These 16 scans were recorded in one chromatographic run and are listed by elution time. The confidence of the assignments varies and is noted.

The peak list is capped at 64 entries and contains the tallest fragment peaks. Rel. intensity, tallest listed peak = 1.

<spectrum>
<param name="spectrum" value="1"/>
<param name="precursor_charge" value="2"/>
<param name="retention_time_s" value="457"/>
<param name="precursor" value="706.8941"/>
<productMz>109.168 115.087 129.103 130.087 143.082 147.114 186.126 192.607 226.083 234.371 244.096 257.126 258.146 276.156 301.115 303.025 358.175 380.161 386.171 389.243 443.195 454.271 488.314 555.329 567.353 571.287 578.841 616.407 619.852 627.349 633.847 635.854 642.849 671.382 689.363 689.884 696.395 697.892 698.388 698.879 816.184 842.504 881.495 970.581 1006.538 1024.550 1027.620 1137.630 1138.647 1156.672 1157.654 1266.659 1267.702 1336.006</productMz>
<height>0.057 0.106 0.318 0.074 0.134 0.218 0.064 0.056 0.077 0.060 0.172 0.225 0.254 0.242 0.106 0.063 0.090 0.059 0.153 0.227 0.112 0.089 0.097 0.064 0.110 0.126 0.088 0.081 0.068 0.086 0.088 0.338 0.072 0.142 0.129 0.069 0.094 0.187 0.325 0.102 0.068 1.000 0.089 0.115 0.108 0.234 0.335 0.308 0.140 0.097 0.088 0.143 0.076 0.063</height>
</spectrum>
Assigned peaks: 147.114 = y1, 276.156 = y2, 389.243 = y3, 488.314 = y4, 616.407 = y5, 842.504 = y7, 970.581 = y8, 1027.620 = y9, 1156.672 = y10, 578.841 = y10²⁺, 635.854 = y11²⁺, 671.382 = y12²⁺, 143.082 = b2, 257.126 = b3, 386.171 = b4, 443.195 = b5, 571.287 = b6, 1024.550 = b10, 1137.630 = b11, 1266.659 = b12, 633.847 = b12²⁺, 129.103 = y1-H2O, 130.087 = y1-NH3, 258.146 = y2-H2O, 1138.647 = y10-H2O, 627.349 = y11-NH3²⁺, 1006.538 = b10-H2O, 115.087 = a2, 358.175 = a4, 697.892 = p-H2O²⁺, 698.388 = p-NH3²⁺, 186.126 = internal-GK, 226.083 = internal-NE-H2O, 244.096 = internal-NE, 301.115 = internal-NEG, 454.271 = internal-PEKV, 567.353 = internal-PEKVI, 696.395 = internal-PEKVIE
Best match: AANEGKPEKVIEK
P(correct): 99%

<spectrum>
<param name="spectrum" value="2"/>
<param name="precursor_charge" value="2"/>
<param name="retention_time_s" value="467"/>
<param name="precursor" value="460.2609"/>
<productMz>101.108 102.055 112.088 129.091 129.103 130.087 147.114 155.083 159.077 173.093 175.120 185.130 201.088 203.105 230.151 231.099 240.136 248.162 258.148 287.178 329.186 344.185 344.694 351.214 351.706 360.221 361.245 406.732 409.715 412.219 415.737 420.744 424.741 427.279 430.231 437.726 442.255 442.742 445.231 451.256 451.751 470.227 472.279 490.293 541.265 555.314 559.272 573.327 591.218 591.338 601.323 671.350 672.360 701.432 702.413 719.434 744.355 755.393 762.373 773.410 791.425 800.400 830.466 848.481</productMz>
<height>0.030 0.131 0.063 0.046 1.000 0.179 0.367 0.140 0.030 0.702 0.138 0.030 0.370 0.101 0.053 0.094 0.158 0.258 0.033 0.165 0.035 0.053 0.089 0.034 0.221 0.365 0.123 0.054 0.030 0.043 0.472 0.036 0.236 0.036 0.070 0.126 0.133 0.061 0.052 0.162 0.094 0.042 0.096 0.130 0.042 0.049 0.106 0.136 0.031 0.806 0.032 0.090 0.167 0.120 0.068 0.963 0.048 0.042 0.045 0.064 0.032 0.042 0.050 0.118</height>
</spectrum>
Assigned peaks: 147.114 = y1, 248.162 = y2, 361.245 = y3, 490.293 = y4, 591.338 = y5, 719.434 = y6, 360.221 = y6²⁺, 848.481 = y7, 424.741 = y7²⁺, 201.088 = b2, 329.186 = b3, 430.231 = b4, 559.272 = b5, 672.360 = b6, 773.410 = b7, 129.103 = y1-H2O, 130.087 = y1-NH3, 230.151 = y2-H2O, 472.279 = y4-H2O, 573.327 = y5-H2O, 702.413 = y6-NH3, 351.214 = y6-H2O²⁺, 351.706 = y6-NH3²⁺, 830.466 = y7-H2O, 415.737 = y7-H2O²⁺, 412.219 = b4-H2O, 541.265 = b5-H2O, 755.393 = b7-H2O, 173.093 = a2, 451.256 = p-H2O²⁺, 451.751 = p-NH3²⁺, 203.105 = internal-TE-CO, 231.099 = internal-TE, 240.136 = internal-EK-H2O, 258.148 = internal-EK, 344.185 = internal-TEL, 445.231 = internal-TELT, 101.108 = imm(K), 102.055 = imm(E)
Best match: AEKTELTK
P(correct): 99%

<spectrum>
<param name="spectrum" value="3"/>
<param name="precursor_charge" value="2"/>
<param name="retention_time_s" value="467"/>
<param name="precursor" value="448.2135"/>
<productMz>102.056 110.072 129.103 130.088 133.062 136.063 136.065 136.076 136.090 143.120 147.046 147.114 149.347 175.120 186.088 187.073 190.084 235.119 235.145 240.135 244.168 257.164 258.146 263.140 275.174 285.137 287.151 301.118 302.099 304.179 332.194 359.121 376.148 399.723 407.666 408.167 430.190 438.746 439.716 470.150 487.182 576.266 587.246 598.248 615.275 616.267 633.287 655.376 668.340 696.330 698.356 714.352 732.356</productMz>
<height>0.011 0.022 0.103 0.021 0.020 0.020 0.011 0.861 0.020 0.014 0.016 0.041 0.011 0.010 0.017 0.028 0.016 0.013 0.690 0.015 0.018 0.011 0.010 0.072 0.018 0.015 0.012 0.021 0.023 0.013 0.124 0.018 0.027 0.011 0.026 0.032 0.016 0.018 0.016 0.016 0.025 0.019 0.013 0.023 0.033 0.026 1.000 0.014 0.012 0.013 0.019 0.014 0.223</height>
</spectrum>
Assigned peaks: 147.114 = y1, 275.174 = y2, 332.194 = y3, 576.266 = y5, 633.287 = y6, 732.356 = y7, 263.140 = b2, 129.103 = y1-H2O, 130.088 = y1-NH3, 257.164 = y2-H2O, 258.146 = y2-NH3, 615.275 = y6-H2O, 616.267 = y6-NH3, 714.352 = y7-H2O, 235.145 = a2, 186.088 = internal-GQ, 187.073 = internal-GE, 301.118 = internal-DGQ, 302.099 = internal-GED, 359.121 = internal-GEDG, 102.056 = imm(E), 136.076 = imm(Y)
Best match: YVGEDGQK
P(correct): 99%

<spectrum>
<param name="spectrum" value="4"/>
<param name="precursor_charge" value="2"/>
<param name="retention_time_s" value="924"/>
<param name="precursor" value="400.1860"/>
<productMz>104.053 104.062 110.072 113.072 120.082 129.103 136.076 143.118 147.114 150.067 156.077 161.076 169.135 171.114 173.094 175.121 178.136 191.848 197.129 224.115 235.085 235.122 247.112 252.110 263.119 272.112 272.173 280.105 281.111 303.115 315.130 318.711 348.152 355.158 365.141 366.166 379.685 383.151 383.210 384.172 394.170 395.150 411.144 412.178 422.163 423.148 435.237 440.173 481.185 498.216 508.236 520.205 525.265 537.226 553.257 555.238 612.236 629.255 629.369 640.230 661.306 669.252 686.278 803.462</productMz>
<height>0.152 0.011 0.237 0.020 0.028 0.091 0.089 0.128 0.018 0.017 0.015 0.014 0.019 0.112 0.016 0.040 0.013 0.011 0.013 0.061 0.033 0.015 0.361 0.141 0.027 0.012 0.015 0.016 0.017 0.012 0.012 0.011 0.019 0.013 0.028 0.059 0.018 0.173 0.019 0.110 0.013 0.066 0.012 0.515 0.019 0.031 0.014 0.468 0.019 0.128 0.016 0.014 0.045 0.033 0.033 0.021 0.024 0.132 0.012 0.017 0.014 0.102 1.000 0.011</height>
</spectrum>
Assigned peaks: 247.112 = y2, 384.172 = y3, 498.216 = y4, 629.255 = y5, 315.130 = y5²⁺, 686.278 = y6, 171.114 = b2, 553.257 = b5, 481.185 = y4-NH3, 612.236 = y5-NH3, 669.252 = y6-NH3, 143.118 = a2, 525.265 = a5, 224.115 = internal-NH-CO, 235.122 = internal-HP, 252.110 = internal-NH, 303.115 = internal-GMN, 383.151 = internal-MNH, 440.173 = internal-GMNH, 104.053 = imm(M), 110.072 = imm(H)
Best match: LGMNHPM
P(correct): 98%

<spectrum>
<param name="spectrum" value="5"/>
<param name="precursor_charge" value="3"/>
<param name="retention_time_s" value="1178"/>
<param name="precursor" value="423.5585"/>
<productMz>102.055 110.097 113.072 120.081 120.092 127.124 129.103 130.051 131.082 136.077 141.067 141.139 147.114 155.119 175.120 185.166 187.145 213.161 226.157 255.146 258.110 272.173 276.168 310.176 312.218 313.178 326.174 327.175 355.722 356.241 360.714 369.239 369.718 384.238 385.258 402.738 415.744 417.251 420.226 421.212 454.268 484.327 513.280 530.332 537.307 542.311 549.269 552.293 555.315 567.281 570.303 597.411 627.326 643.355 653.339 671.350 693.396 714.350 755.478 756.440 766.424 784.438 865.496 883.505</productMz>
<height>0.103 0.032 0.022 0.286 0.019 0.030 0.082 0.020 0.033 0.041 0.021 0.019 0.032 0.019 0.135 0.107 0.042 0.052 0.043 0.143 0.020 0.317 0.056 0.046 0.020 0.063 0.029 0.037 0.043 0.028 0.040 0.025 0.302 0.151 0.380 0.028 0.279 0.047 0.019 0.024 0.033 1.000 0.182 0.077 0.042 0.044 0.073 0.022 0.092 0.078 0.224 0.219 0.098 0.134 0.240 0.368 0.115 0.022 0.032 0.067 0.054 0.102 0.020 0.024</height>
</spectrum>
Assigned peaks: 147.114 = y1, 310.176 = y2, 567.281 = y4, 714.350 = y5, 226.157 = b2, 454.268 = b4, 555.315 = b5, 129.103 = y1-H2O, 420.226 = y3-H2O, 421.212 = y3-NH3, 549.269 = y4-H2O, 537.307 = b5-H2O, 102.055 = imm(E), 120.081 = imm(F), 136.077 = imm(Y)
Best match: KPLDTFEQYK
P(correct): 90%

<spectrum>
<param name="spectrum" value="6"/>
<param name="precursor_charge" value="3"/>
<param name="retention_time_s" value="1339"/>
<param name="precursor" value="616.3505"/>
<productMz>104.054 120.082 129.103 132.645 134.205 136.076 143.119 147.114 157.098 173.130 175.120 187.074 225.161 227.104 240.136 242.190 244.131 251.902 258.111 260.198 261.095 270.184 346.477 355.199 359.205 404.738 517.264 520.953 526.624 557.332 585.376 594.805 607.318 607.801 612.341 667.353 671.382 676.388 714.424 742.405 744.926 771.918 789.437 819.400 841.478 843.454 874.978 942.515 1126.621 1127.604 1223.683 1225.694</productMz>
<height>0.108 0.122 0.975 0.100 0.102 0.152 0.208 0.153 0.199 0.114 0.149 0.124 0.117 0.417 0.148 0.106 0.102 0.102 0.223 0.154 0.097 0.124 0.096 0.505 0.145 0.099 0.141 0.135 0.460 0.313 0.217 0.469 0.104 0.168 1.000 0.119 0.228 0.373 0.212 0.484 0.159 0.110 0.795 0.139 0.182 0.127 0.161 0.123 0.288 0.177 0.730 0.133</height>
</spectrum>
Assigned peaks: no ion series assigned
Best match: no confident match

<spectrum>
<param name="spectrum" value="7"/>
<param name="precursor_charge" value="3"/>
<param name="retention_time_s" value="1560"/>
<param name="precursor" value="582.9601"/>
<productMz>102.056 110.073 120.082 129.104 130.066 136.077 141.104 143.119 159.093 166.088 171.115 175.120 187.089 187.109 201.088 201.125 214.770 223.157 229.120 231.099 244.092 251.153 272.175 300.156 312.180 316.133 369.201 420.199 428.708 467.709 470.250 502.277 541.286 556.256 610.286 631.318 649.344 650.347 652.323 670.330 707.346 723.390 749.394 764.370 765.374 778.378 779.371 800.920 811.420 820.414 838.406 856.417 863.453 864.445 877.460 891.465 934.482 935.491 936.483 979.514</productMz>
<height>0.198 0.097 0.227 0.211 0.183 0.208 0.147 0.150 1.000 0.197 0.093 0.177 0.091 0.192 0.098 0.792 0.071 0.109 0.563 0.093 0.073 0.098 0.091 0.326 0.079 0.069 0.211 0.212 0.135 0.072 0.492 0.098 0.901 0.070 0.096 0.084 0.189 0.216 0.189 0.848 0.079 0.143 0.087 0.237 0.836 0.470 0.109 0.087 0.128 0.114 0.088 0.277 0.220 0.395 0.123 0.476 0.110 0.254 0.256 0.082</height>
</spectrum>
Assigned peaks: 175.120 = y1, 312.180 = y2, 369.201 = y3, 470.250 = y4, 541.286 = y5, 670.330 = y6, 856.417 = y7, 428.708 = y7²⁺, 778.378 = b7, 891.465 = b8, 652.323 = y6-H2O, 420.199 = y7-NH3²⁺, 502.277 = b5-H2O, 631.318 = b6-H2O, 141.104 = a2, 201.088 = internal-EA, 223.157 = internal-HI-CO, 231.099 = internal-TE, 251.153 = internal-HI, 316.133 = internal-WE, 102.056 = imm(E), 110.073 = imm(H), 159.093 = imm(W)
Best match: APHITEELWEATGHR
P(correct): 99%

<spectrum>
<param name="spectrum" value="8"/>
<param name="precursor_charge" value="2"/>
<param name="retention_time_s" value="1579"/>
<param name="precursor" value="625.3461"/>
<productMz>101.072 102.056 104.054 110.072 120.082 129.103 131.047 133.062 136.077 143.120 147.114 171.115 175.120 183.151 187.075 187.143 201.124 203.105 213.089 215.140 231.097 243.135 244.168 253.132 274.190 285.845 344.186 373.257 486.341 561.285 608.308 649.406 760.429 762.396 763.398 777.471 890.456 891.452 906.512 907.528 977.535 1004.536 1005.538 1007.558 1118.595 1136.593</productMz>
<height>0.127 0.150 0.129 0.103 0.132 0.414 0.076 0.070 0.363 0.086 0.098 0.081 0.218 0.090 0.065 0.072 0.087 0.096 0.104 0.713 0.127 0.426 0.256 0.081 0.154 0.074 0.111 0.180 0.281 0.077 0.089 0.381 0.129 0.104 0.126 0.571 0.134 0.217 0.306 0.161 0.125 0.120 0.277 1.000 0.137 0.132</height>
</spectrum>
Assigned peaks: 175.120 = y1, 274.190 = y2, 373.257 = y3, 486.341 = y4, 649.406 = y5, 777.471 = y6, 906.512 = y7, 1007.558 = y8, 1136.593 = y9, 243.135 = b2, 344.186 = b3, 760.429 = y6-NH3, 1118.595 = y9-H2O, 215.140 = a2, 203.105 = internal-ET-CO, 213.089 = internal-ET-H2O, 231.097 = internal-ET, 101.072 = imm(Q), 102.056 = imm(E), 136.077 = imm(Y)
Best match: LETEQYLVVR
P(correct): 99%

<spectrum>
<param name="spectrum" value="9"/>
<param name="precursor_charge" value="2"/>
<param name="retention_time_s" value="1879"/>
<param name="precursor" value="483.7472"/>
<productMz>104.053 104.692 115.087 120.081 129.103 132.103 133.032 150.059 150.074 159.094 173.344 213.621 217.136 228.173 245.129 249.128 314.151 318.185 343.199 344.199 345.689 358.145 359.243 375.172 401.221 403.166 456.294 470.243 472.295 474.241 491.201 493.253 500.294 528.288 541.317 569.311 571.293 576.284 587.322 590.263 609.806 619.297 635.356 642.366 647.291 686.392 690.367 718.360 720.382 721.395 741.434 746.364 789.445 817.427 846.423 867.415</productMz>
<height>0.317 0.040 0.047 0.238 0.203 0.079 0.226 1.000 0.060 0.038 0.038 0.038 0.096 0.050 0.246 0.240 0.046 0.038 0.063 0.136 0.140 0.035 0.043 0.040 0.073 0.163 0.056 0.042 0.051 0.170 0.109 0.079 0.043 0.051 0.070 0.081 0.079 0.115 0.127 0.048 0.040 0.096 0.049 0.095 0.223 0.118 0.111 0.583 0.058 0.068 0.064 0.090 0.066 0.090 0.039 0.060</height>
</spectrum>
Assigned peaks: 150.059 = y1, 249.128 = y2, 493.253 = y4, 867.415 = y7, 228.173 = b2, 343.199 = b3, 474.241 = b4, 571.293 = b5, 718.360 = b6, 817.427 = b7, 690.367 = a6, 217.136 = internal-PF-CO, 245.129 = internal-PF, 344.199 = internal-PFV, 375.172 = internal-KDM, 491.201 = internal-DMPF, 104.053 = imm(M), 120.081 = imm(F)
Best match: VKDMPFVM
P(correct): 99%

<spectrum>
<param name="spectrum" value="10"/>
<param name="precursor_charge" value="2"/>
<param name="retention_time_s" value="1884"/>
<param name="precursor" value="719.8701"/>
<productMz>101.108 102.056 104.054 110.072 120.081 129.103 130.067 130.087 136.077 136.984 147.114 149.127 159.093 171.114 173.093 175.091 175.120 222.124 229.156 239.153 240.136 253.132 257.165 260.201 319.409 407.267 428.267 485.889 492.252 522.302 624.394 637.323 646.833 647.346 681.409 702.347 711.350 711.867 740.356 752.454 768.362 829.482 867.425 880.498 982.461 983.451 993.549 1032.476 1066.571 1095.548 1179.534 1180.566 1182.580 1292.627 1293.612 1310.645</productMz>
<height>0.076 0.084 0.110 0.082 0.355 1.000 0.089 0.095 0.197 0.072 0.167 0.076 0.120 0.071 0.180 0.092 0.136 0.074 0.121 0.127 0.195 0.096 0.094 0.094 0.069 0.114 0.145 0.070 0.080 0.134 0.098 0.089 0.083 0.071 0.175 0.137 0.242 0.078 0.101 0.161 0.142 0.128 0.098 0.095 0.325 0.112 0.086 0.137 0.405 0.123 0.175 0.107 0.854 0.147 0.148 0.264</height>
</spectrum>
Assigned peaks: 147.114 = y1, 260.201 = y2, 407.267 = y3, 522.302 = y4, 637.323 = y5, 768.362 = y6, 867.425 = y7, 982.461 = y8, 1095.548 = y9, 1182.580 = y10, 1310.645 = y11, 257.165 = b2, 1032.476 = b9, 1179.534 = b10, 1292.627 = b11, 129.103 = y1-H2O, 130.087 = y1-NH3, 1293.612 = y11-NH3, 239.153 = b2-H2O, 240.136 = b2-NH3, 101.108 = a1, 711.350 = p-NH3²⁺, 104.054 = imm(M), 120.081 = imm(F)
Best match: KQSIDVMDDFLK
P(correct): 99%

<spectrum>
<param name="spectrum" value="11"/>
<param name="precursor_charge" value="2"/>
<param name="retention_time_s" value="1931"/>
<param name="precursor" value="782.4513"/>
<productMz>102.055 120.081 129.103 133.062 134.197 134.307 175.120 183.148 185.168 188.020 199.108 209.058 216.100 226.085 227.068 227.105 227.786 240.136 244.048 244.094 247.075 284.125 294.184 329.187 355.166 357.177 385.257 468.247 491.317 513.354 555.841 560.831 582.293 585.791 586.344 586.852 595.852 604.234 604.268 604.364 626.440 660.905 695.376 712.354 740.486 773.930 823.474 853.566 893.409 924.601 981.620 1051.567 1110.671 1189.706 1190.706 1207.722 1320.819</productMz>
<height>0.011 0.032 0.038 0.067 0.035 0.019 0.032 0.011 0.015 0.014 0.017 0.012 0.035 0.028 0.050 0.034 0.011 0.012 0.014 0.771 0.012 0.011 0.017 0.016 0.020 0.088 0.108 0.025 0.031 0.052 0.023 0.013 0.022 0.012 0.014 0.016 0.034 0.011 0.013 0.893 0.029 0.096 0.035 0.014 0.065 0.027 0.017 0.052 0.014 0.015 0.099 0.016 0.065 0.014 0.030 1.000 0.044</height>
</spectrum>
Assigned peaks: 175.120 = y1, 385.257 = y3, 513.354 = y4, 626.440 = y5, 740.486 = y6, 853.566 = y7, 924.601 = y8, 981.620 = y9, 491.317 = y9²⁺, 1110.671 = y10, 555.841 = y10²⁺, 1207.722 = y11, 604.364 = y11²⁺, 1320.819 = y12, 660.905 = y12²⁺, 244.094 = b2, 357.177 = b3, 1189.706 = y11-H2O, 1190.706 = y11-NH3, 595.852 = y11-NH3²⁺, 226.085 = b2-H2O, 227.068 = b2-NH3, 216.100 = a2, 329.187 = a3, 773.930 = p-NH3²⁺, 199.108 = internal-PE-CO, 227.105 = internal-PE, 284.125 = internal-PEG, 355.166 = internal-PEGA, 468.247 = internal-QIPE, 582.293 = internal-PEGALN, 102.055 = imm(E)
Best match: DQIPEGALNIKPIR
P(correct): 99%

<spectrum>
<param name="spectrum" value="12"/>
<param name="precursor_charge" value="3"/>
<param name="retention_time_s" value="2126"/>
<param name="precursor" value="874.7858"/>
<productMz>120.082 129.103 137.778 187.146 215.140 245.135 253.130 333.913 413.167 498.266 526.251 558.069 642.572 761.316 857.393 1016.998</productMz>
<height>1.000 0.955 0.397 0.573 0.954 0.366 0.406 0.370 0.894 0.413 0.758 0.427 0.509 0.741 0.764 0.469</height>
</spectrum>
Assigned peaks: no ion series assigned
Best match: no peptide assigned

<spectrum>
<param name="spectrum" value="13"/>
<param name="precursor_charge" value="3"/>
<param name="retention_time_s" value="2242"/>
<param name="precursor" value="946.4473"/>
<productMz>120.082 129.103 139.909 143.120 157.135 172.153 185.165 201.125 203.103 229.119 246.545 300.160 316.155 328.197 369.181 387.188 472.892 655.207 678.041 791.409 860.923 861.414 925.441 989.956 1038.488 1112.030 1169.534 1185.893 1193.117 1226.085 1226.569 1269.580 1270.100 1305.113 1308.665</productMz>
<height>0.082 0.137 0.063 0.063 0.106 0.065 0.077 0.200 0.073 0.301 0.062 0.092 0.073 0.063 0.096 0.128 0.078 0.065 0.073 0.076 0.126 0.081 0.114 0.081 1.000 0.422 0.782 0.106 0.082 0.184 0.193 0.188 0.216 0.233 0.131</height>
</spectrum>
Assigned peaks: 860.923 = y15²⁺, 925.441 = y16²⁺, 989.956 = y17²⁺, 1038.488 = y18²⁺, 1112.030 = y19²⁺, 1169.534 = y20²⁺, 1226.085 = y21²⁺, 1269.580 = y22²⁺, 1305.113 = y23²⁺, 229.119 = b2, 300.160 = b3, 387.188 = b4, 369.181 = b4-H2O, 201.125 = a2, 316.155 = internal-SID, 120.082 = imm(F)
Best match: VEASIDFPEEGIEEATREDMVESVR
P(correct): 90%

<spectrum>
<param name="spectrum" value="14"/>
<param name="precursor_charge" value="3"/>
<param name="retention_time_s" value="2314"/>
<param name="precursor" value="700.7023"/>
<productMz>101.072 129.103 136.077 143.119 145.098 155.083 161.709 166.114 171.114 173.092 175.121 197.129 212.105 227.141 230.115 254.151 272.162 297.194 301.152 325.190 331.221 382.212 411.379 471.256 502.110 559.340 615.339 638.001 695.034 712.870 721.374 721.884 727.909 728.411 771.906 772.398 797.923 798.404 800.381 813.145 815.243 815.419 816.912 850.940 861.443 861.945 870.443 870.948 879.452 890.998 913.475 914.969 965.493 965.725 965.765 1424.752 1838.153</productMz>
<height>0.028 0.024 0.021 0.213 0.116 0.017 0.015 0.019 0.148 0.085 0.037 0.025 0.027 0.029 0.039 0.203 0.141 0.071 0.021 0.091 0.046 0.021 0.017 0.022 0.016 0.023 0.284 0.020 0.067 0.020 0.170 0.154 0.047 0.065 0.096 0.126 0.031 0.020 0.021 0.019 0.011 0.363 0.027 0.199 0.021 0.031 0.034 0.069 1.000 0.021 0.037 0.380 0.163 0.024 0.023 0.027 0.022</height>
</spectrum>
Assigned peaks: 175.121 = y1, 331.221 = y2, 166.114 = y2²⁺, 559.340 = y4, 615.339 = y9²⁺, 721.374 = y11²⁺, 771.906 = y12²⁺, 815.419 = y13²⁺, 850.940 = y14²⁺, 879.452 = y15²⁺, 914.969 = y16²⁺, 965.493 = y17²⁺, 171.114 = b2, 272.162 = b3, 471.256 = b6, 913.475 = y7-NH3, 712.870 = y11-NH3²⁺, 870.443 = y15-H2O²⁺, 870.948 = y15-NH3²⁺, 254.151 = b3-H2O, 325.190 = b4-H2O, 382.212 = b5-H2O, 143.119 = a2, 695.034 = p-NH3³⁺, 145.098 = internal-TA-CO, 155.083 = internal-TA-H2O, 173.092 = internal-TA, 212.105 = internal-TAG-H2O, 230.115 = internal-TAG, 301.152 = internal-TAGA
Best match: GLTAGASTPDWIIEEVERR
P(correct): 99%

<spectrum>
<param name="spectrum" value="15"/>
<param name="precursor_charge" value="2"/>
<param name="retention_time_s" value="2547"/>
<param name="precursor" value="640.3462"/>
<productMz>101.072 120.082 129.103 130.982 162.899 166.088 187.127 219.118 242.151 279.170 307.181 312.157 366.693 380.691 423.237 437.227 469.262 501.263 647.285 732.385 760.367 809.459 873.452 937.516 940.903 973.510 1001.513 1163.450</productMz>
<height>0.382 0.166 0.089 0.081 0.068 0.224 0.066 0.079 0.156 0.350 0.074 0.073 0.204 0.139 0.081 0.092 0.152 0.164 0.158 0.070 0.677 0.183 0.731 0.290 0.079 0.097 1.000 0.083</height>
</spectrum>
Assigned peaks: 166.088 = y1, 279.170 = y2, 647.285 = b5, 760.367 = b6, 380.691 = b6²⁺, 873.452 = b7, 437.227 = b7²⁺, 1001.513 = b8, 501.263 = b8²⁺, 312.157 = b3-CH4SO, 809.459 = b7-CH4SO, 937.516 = b8-CH4SO, 219.118 = a2, 242.151 = internal-LQ, 101.072 = imm(Q), 120.082 = imm(F)
Best match: M(ox)VERDILQLF
P(correct): 98%

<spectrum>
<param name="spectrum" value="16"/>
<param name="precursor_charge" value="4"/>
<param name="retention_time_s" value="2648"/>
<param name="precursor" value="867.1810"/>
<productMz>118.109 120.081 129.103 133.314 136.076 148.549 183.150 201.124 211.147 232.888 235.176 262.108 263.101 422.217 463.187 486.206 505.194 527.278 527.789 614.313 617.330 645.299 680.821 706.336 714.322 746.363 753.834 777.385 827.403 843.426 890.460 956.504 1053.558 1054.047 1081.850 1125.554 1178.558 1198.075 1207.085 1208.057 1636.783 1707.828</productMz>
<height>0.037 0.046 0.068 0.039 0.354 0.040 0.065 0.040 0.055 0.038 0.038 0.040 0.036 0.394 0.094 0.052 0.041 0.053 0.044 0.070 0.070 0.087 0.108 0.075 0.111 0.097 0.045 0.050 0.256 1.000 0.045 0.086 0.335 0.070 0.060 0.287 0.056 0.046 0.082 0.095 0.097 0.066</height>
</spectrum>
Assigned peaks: 617.330 = y5, 746.363 = y6, 843.426 = y7, 422.217 = y7²⁺, 956.504 = y8, 1053.558 = y9, 527.278 = y9²⁺, 486.206 = b5, 714.322 = b7, 827.403 = b8, 645.299 = b12²⁺, 680.821 = b13²⁺, 1636.783 = b15, 1707.828 = b16, 1125.554 = b21²⁺, 1207.085 = b22²⁺, 1198.075 = b22-H2O²⁺, 183.150 = internal-LP-CO, 211.147 = internal-LP, 463.187 = internal-PSYD, 505.194 = internal-EDYP, 120.081 = imm(F), 136.076 = imm(Y)
Best match: SGHGFLDLPSYDAYLAGKLEDYPLPEEELAR
P(correct): 90%

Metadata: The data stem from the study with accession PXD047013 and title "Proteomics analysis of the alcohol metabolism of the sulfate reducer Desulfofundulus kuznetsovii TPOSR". The origin of the sample is Desulfofundulus sp. TPOSR. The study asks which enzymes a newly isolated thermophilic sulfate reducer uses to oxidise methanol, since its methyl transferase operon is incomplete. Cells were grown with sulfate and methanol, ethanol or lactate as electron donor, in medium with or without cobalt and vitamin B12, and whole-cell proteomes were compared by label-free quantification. The digestion used trypsin. Spectra were acquired by HCD fragmentation; the instrument was Orbitrap Exploris 480.